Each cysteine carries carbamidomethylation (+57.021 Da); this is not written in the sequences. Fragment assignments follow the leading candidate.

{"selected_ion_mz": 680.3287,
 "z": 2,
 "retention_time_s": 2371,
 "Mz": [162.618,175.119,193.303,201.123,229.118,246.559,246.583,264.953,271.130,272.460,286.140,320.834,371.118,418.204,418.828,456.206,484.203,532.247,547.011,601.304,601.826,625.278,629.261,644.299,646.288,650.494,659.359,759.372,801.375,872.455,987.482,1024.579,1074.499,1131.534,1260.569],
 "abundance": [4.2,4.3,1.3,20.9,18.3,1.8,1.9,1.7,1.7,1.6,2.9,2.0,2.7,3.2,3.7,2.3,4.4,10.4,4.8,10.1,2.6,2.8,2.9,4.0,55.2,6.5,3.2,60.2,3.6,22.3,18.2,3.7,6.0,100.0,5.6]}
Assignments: 175.12 y1 | 418.20 y3 | 532.25 y4 | 646.29 y5 | 759.37 y6 | 872.46 y7 | 987.48 y8 | 1131.53 y10 | 1260.57 y11 | 229.12 b2 | 286.14 b3 | 629.26 y5-NH3 | 201.12 a2
Putative peptide: VEGSDLLNNNER (firm)
Mods: none; Chemical formula: C54H90N18O23; Bonds covered: 10 of 11; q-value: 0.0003; Order not fixed by the main ion series: N10-E11

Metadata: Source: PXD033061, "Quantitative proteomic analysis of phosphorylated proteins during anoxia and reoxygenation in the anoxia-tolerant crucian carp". Taxon: Carassius carassius. The protein sample was treated with trypsin for digestion. Instrument for these spectra: Q Exactive.